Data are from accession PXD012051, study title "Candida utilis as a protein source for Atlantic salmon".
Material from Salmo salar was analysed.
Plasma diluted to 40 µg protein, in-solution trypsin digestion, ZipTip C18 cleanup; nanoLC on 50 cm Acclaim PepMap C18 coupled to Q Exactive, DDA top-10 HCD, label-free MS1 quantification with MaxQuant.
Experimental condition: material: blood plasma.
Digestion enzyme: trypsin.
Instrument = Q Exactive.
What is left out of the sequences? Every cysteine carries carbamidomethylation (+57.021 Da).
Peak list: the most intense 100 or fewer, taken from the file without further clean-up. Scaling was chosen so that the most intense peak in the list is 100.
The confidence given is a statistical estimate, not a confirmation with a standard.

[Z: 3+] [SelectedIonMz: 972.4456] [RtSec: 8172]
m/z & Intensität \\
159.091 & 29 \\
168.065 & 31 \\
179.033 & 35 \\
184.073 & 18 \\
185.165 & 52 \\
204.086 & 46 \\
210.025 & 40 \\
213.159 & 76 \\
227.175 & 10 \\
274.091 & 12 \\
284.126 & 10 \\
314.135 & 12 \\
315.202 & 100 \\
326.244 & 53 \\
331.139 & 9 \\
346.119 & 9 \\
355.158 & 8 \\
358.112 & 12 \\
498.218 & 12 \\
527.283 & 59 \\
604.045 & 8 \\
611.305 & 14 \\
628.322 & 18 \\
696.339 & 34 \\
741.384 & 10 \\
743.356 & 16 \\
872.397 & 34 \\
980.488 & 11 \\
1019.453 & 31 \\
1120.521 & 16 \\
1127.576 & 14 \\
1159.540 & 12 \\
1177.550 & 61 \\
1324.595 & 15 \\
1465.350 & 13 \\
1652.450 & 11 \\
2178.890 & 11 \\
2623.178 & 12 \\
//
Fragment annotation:
* 315.202 = y3 +PAK
* 527.283 = y5 +PD
* 628.322 = y6 +T
* 743.356 = y7 +D
* 872.397 = y8 +E
* 1019.453 = y9 +F
* 1120.521 = y10 +T
* 1177.550 = y11 +G
* 1324.595 = y12 +F
* 213.159 = b2 +VI
* 326.244 = b3 +I
* 611.305 = y6-17
* 1159.540 = y11-18
* 185.165 = a2
* 227.175 = int. II
* 314.135 = int. DTP
* 346.119 = int. CAN
Rank 1: VIILNNREM(ox)CANM(ox)FGTFEDTPDPAK
Conf.: 90%
Chemical formula: C124H195N33O42S3
Theoretical neutral mass: 2914.3300 Da
Error: -5.1 ppm
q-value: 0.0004
Protein match: Plasma retinol-binding protein II (RETB1, B5X7C5)
Taxon: Salmo salar
Residues whose order the peaks leave open: V1-I2, L4-M13, P21-D22, P23-K25